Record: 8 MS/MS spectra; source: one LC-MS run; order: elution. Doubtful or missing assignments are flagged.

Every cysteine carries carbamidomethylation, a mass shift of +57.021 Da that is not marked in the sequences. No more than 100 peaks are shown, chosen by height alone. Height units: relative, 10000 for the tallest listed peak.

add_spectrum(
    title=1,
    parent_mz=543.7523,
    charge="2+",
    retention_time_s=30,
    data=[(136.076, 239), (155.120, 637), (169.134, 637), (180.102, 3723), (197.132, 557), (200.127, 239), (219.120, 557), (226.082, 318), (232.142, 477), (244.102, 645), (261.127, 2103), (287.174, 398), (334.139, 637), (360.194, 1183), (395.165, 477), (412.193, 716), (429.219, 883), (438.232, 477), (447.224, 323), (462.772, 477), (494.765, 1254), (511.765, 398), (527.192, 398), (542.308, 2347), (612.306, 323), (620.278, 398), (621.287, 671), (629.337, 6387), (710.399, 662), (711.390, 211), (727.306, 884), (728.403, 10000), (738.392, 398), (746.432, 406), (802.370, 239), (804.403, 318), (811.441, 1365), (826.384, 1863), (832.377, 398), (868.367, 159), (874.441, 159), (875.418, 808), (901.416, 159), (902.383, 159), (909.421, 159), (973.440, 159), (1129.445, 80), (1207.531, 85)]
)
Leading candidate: LM[+15.9949]VSLS[+79.9663]QGR - likely; else LM[+15.9949]VS[+79.9663]LSQGR - long shot
Matched peaks (first sequence): y(2) at 232.142, b(2) at 261.127, b(3) at 360.194, b(4)-H2O at 429.219, y(8)-H3PO4^2 at 438.232, b(4) at 447.224, prec-H3PO4^2 at 494.765, y(4) at 527.192, b(6)-H3PO4 at 629.337, b(6) at 727.306, y(7)-H3PO4 at 728.403, y(7) at 826.384, y(8)-CH4SO at 909.421

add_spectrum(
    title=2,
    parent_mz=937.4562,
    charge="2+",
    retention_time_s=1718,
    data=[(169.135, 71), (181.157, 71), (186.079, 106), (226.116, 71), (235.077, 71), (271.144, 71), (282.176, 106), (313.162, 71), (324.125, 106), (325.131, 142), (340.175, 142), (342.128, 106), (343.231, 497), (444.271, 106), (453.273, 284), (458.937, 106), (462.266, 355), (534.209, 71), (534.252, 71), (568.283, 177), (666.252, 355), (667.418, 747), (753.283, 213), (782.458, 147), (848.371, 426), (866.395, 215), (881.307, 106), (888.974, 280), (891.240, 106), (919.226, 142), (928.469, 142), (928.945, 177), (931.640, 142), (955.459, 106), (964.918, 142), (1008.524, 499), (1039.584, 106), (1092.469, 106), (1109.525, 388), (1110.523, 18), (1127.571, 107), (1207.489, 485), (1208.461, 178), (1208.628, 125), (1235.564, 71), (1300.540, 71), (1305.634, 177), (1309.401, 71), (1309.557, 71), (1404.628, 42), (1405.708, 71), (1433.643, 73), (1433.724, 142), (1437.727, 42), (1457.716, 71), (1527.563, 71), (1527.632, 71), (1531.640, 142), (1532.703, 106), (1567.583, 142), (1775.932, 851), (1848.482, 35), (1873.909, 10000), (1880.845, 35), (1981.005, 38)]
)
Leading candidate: RNS[+79.9663]IDSLPEDPVQPVK - near certain
PTMs: phosphorylation on S3
Calculated monoisotopic mass: 1872.8983 Da
Matched peaks: b(2) at 271.144, b(3)-H3PO4 at 340.175, int(PED) at 342.128, y(3) at 343.231, b(4)-NH3 at 534.209, b(5)-H3PO4 at 568.283, b(5) at 666.252, y(6) at 667.418, b(6) at 753.283, b(7)-H2O at 848.371, prec-NH3^2 at 928.945, y(9) at 1008.524, b(9) at 1092.469, b(10)-H3PO4 at 1109.525, b(10)-H3PO4 isotope at 1110.523, b(10) at 1207.489, y(11) at 1208.628, b(12)-H3PO4 at 1305.634, b(13)-H3PO4 at 1433.724, b(13) at 1531.640

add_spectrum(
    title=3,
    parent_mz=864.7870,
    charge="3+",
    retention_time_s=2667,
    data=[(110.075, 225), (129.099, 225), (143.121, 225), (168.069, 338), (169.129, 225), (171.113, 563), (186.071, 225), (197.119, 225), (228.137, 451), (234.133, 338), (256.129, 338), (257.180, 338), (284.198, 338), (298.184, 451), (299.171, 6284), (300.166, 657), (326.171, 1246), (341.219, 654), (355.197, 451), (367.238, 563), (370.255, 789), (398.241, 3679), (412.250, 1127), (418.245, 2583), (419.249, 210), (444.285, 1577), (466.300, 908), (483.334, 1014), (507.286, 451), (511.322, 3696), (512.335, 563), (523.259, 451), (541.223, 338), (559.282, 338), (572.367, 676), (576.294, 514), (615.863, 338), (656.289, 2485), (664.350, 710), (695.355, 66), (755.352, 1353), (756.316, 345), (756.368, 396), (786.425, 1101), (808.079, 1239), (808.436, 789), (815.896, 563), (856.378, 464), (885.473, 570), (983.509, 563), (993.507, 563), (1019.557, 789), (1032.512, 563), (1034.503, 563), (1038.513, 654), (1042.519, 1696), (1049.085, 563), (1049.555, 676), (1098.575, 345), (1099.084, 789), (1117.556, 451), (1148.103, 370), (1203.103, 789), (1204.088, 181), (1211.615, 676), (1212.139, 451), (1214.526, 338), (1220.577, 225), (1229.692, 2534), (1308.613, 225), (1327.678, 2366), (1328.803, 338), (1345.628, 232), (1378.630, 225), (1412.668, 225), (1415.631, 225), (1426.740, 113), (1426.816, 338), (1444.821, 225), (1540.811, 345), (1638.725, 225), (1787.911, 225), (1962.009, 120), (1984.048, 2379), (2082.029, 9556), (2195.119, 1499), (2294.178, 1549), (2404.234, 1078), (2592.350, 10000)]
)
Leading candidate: AVQVLPVESQDVPLSPS[+79.9663]GHKPLSK - likely; else AVQVLPVESQDVPLS[+79.9663]PSGHKPLSK - long shot
Matched peaks (first sequence): b(2) at 171.113, b(3) at 299.171, int(PVE) at 326.171, int(QVL) at 341.219, b(4) at 398.241, y(8)-H3PO4^2 at 418.245, y(4) at 444.285, b(5) at 511.322, y(10)^2 at 559.282, y(5) at 572.367, int(PVESQD) at 656.289, y(12)^2 at 664.350, y(15)-H3PO4^2 at 786.425, y(10)-H3PO4 at 1019.557, y(19)-H2O^2 at 1032.512, y(20)-H3PO4^2 at 1049.085, y(10) at 1117.556, y(22)-NH3^2 at 1203.103, y(22)^2 at 1211.615, y(12)-H3PO4 at 1229.692, y(12) at 1327.678, y(13) at 1426.740, y(17)-H3PO4 at 1787.911, y(19)-H3PO4 at 1984.048, y(19) at 2082.029, y(20) at 2195.119, y(21) at 2294.178, y(22)-H2O at 2404.234, prec at 2592.350

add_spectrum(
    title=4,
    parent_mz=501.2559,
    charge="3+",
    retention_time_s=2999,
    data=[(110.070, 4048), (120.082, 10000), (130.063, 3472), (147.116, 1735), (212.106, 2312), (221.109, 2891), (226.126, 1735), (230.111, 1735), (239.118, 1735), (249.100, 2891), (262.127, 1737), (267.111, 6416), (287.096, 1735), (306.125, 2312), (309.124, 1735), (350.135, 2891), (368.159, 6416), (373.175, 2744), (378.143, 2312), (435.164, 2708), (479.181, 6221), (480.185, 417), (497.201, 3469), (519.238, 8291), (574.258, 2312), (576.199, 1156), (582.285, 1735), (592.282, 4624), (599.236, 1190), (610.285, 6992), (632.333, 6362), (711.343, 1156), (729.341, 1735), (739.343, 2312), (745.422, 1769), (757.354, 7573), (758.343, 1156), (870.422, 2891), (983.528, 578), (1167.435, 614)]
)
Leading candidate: EHTELFLLQEDK - near certain
PTMs: none
Calculated monoisotopic mass: 1500.7460 Da
Matched peaks: imm H at 110.070, imm F at 120.082, a(2) at 239.118, b(4)^2 at 249.100, b(2) at 267.111, b(3) at 368.159, y(3)-H2O at 373.175, b(4)-H2O at 479.181, b(4)-H2O isotope at 480.185, b(4) at 497.201, y(4) at 519.238, b(5)-H2O at 592.282, b(5) at 610.285, y(5) at 632.333, b(6)-H2O at 739.343, y(6) at 745.422, b(6) at 757.354, b(7) at 870.422, b(8) at 983.528

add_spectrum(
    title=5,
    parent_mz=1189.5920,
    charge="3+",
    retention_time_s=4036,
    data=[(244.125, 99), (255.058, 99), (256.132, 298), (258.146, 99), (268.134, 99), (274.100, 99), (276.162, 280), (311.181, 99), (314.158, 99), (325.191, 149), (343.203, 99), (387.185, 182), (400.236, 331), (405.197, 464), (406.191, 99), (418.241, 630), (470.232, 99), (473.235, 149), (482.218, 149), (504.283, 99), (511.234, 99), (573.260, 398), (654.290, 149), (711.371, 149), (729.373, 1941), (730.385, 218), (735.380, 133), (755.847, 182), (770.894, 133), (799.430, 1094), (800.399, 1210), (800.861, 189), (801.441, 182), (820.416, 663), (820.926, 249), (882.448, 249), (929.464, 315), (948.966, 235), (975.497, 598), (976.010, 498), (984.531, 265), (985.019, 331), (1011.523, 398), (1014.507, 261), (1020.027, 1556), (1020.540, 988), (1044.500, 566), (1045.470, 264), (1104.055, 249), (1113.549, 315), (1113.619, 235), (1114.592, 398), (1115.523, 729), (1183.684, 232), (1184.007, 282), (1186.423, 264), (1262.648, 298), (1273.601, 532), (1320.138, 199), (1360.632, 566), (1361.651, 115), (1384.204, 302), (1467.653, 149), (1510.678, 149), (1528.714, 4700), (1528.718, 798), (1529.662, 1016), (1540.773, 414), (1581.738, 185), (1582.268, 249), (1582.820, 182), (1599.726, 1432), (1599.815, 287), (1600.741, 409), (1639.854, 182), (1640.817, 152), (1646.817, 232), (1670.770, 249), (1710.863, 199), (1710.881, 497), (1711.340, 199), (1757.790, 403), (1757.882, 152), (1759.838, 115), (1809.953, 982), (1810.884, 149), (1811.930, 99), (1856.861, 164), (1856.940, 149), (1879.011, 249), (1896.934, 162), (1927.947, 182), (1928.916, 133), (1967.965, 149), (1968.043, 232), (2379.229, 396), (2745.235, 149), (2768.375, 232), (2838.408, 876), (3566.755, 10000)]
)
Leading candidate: RSVDDLITNVGGGGGAAVAVSAAPASSAADEAPQVEEK - near certain
PTMs: none
Calculated monoisotopic mass: 3565.7496 Da
Matched peaks: y(4)-NH3^2 at 244.125, y(2)-H2O at 258.146, b(3) at 343.203, y(3)-H2O at 387.185, y(3) at 405.197, b(5) at 573.260, y(6)-H2O at 711.371, y(6) at 729.373, b(16)^2 at 735.380, y(15)-H2O^2 at 755.847, b(17)^2 at 770.894, b(7) at 799.430, y(7) at 800.399, b(18)^2 at 820.416, y(8) at 929.464, b(22)-H2O^2 at 975.497, b(22)-NH3^2 at 976.010, b(22)^2 at 984.531, b(23)-NH3^2 at 1011.523, b(9) at 1014.507, b(23)^2 at 1020.027, y(9) at 1044.500, b(25)^2 at 1104.055, y(24)^2 at 1113.549, y(10) at 1115.523, y(12) at 1273.601, y(13) at 1360.632, b(31)^2 at 1384.204, y(15)-H2O at 1510.678, y(15) at 1528.714, b(17) at 1540.773, y(16)-H2O at 1581.738, y(16) at 1599.726, y(16) isotope at 1600.741, b(18) at 1639.854, y(17) at 1670.770, b(37)^2 at 1710.863, b(19) at 1710.881, y(18) at 1757.790, b(20) at 1809.953, y(19) at 1856.861, y(20) at 1927.947, b(22) at 1968.043, y(31) at 2768.375, b(32) at 2838.408, prec at 3566.755

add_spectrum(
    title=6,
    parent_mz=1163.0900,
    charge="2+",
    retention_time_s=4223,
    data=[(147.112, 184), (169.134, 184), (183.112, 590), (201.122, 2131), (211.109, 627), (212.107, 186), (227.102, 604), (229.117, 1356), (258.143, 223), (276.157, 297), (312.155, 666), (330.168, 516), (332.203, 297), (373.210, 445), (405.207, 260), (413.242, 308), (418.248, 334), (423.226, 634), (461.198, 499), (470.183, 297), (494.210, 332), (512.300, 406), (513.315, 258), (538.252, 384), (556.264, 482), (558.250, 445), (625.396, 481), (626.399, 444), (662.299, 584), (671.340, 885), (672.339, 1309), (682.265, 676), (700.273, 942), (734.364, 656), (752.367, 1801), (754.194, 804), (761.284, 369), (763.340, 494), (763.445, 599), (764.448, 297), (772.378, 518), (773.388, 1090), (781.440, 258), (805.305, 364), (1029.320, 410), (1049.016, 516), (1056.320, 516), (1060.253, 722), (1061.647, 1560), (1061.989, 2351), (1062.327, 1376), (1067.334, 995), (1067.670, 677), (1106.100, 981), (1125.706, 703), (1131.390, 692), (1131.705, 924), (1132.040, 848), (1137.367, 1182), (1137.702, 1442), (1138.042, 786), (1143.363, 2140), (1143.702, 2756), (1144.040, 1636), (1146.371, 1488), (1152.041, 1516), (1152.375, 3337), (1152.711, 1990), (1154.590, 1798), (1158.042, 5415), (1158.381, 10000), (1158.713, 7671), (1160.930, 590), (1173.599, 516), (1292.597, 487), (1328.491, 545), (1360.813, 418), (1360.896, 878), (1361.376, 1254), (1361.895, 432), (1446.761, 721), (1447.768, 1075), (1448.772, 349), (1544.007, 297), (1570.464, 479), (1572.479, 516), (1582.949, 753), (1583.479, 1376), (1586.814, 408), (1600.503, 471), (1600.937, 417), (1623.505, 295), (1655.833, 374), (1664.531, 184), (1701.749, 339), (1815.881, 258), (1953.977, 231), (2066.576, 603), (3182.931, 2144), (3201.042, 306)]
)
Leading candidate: VLEAVLSS[+79.9663]PPVPNAVTPSNPEK - likely; else VLEAVLS[+79.9663]SPPVPNAVTPSNPEK - long shot
Matched peaks (first sequence): y(1) at 147.112, y(2)-H2O at 258.143, y(2) at 276.157, y(3) at 373.210, b(4) at 413.242, b(6) at 625.396, y(6) at 671.340, y(7) at 772.378, b(8)-H3PO4 at 781.440, prec-NH3^2 at 1154.590, y(14) at 1446.761, y(14) isotope at 1447.768, y(14) 2nd isotope at 1448.772

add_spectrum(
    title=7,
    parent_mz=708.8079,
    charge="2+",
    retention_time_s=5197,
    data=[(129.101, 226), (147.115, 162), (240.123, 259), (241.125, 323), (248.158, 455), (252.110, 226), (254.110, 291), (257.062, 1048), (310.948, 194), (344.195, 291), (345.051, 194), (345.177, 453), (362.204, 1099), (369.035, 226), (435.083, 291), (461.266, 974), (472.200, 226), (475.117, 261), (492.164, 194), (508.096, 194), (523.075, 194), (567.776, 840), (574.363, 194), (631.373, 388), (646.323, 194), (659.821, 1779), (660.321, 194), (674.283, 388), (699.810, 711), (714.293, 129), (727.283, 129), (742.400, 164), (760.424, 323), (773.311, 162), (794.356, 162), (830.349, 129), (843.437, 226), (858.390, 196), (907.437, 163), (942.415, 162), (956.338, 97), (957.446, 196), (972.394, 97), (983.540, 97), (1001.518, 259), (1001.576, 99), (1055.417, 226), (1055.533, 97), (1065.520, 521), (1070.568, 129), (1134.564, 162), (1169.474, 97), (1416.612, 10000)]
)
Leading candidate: SPS[+79.9663]GTM[+15.9949]EGIVNTK - very likely; else S[+79.9663]PSGTM[+15.9949]EGIVNTK - long shot
PTMs: phosphorylation on S3 and oxidation on M6
Calculated monoisotopic mass: 1415.6004 Da
Matched peaks (first sequence): y(1)-H2O at 129.101, y(1) at 147.115, y(2) at 248.158, b(3)-H3PO4 at 254.110, y(3)-H2O at 344.195, y(3)-NH3 at 345.177, y(3) at 362.204, y(4) at 461.266, y(11)-H3PO4^2 at 567.776, y(5) at 574.363, y(6) at 631.373, prec-H3PO4^2 at 659.821, prec-H3PO4^2 isotope at 660.321, prec-H2O^2 at 699.810, y(7)-H2O at 742.400, y(7) at 760.424, b(9) at 956.338, b(10)-H3PO4 at 957.446, b(10) at 1055.417, y(10) at 1065.520, y(11)-H3PO4 at 1134.564, b(11) at 1169.474, prec at 1416.612

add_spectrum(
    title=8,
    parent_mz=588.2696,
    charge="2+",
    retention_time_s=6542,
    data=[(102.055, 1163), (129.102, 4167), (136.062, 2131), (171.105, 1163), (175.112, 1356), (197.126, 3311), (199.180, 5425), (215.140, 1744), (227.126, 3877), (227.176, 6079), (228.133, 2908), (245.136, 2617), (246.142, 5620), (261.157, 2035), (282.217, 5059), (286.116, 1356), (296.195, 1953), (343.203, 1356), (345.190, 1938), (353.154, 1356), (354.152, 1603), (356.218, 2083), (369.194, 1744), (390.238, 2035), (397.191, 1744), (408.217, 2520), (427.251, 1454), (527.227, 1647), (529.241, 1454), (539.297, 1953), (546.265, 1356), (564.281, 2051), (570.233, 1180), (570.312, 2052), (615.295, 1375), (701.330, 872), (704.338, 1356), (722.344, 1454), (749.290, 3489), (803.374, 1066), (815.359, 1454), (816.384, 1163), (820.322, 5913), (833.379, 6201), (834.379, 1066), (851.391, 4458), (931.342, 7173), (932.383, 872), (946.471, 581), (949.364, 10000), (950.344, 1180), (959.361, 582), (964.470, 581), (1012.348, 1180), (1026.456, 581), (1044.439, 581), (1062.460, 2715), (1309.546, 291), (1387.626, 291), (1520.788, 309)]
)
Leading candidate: ILEASS[+79.9663]SFKGG - toss-up; else ILEASSS[+79.9663]FKGG - toss-up; else ILEAS[+79.9663]SSFKGG - long shot
Matched peaks (first sequence): imm E at 102.055, a(2) at 199.180, b(2) at 227.176, y(3) at 261.157, b(3) at 356.218, y(4) at 408.217, b(4) at 427.251, y(6)-H3PO4 at 564.281, y(8)-H3PO4 at 722.344, y(7) at 749.290, y(8) at 820.322, y(9)-H3PO4 at 851.391, y(9)-H2O at 931.342, y(9) at 949.364, y(10)-H3PO4 at 964.470, b(9)-NH3 at 1026.456, y(10)-H2O at 1044.439, y(10) at 1062.460

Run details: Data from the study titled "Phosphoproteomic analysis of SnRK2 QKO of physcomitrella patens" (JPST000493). Sample conditions: organism: Physcomitrella patens. The sample was digested using trypsin. The data come from TripleTOF 5600.